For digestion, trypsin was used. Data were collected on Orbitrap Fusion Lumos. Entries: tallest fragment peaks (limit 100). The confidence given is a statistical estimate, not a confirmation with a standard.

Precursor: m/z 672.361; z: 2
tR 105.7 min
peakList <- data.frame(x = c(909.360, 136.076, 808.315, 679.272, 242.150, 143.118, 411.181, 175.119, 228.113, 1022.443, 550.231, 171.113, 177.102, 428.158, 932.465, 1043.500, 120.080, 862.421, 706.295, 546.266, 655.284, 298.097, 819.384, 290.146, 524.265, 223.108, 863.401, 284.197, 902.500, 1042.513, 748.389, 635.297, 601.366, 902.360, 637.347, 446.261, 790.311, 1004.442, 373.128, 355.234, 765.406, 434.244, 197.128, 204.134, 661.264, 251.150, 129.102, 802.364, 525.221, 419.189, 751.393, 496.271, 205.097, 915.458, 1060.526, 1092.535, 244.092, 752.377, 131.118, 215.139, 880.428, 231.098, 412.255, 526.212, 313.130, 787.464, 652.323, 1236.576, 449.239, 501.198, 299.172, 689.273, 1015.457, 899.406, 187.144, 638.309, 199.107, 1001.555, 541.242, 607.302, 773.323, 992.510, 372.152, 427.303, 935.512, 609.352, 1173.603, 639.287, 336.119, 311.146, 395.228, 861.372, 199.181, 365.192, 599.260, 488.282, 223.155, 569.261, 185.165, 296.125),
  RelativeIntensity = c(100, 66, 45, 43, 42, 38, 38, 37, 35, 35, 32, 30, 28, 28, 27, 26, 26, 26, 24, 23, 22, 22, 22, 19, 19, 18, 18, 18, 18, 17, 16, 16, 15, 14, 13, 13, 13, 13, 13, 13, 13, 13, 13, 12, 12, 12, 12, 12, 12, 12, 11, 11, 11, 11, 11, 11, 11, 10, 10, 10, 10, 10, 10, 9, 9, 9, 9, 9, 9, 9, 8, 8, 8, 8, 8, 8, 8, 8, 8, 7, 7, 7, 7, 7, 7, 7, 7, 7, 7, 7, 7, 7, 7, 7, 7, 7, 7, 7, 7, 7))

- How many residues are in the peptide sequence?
  11 residues long.

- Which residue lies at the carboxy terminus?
  Y, tyrosine.

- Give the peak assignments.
  296.125 y2
546.266 y4
706.295 y5
819.384 y6
932.465 y7
1060.526 y8
1173.603 y9
171.113 b2
284.197 b3
412.255 b4
935.512 b8
689.273 y5-NH3
1043.500 y8-NH3
395.228 b4-NH3
143.118 a2
355.234 internal IIQ
365.192 internal HLN
411.181 internal LC[Carbamidomethyl]H
524.265 internal LLC[Carbamidomethyl]H
525.221 internal C[Carbamidomethyl]HLN
136.076 Imm-Y

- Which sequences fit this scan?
  GIIQLLC[Carbamidomethyl]HLNY [confident]

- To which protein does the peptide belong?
  Cytosol aminopeptidase (g.23098, A0A1B6G7K8, Cuerna arida), residues 495 to 505.